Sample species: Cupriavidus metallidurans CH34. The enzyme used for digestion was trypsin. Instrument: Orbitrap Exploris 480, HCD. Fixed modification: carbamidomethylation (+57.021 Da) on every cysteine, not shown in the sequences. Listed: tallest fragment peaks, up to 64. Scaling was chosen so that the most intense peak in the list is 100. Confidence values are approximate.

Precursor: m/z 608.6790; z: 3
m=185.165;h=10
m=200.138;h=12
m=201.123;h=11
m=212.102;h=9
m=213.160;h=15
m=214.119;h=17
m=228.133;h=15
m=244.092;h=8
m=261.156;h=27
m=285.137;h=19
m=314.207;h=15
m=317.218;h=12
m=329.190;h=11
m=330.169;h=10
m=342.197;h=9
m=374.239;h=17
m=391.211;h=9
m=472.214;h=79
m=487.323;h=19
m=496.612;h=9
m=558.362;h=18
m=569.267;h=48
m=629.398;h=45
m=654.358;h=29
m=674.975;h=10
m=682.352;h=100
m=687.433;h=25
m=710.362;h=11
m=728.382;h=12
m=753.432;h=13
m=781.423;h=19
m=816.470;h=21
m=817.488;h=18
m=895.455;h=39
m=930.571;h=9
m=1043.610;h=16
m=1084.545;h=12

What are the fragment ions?
m/z 185.17: int. LV-CO
m/z 200.14: int. NL-CO
m/z 201.12: int. SL
m/z 213.16: int. LV
m/z 214.12: int. VN
m/z 228.13: int. NL
m/z 261.16: y2
m/z 285.14: b5++
m/z 314.21: int. SLL
m/z 329.19: a3
m/z 374.24: y3
m/z 391.21: b7++
m/z 472.21: b4
m/z 487.32: y4
m/z 569.27: b5
m/z 654.36: a6
m/z 682.35: b6
m/z 687.43: y6
m/z 781.42: b7
m/z 895.46: b8
m/z 1043.61: y9

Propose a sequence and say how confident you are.
RAEDPLVNLESLLLNK
Conf.: secure
Probably co-isolated: EEIKEVLAGDIAAAVGLK (3+, m/z 609.35): y3 317.22, y6 558.36, y7 629.40, b6 728.38, b10 1084.55